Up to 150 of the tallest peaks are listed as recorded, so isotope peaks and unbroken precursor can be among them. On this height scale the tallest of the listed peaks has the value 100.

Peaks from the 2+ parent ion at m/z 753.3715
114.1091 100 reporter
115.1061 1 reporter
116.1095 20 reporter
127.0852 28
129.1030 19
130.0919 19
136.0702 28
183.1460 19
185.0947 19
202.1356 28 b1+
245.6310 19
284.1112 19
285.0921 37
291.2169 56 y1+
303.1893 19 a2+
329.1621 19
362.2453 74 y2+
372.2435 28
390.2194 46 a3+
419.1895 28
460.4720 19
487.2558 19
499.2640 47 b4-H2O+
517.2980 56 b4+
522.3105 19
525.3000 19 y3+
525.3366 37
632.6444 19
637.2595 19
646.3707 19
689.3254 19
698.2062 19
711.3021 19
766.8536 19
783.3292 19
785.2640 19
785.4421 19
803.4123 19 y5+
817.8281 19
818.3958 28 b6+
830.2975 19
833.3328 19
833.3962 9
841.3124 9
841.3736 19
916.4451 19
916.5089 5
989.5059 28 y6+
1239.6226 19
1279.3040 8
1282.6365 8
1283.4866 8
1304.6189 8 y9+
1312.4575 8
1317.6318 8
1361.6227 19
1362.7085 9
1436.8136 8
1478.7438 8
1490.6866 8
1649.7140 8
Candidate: (+144.10)-GESVWDYYAK(+144.10) [90%]
Calculated monoisotopic mass: 1504.7442 Da
Error: -10.4 ppm
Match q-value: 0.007
Protein: Glycoside hydrolase, family 1 (COLO4_34204, A0A1R3GN35)
Organism: Corchorus olitorius
Precursor neutral mass: 1504.728 Da
Residues whose order the peaks leave open: E2-V4

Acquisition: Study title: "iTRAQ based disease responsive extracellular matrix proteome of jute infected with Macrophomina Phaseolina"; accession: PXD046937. The material is from Corchorus olitorius. Recorded for this sample: run type: fraction series; material: seedling extracellular matrix; extract: CaCl2-extracted cell wall proteins; itraq mix: uninfected control (114), Macrophomina phaseolina infected 24 h (115), 48 h (116), 96 h (117); fraction: SCX fraction 7. Protein digestion was performed with trypsin. What were the spectra measured on? TripleTOF 6600.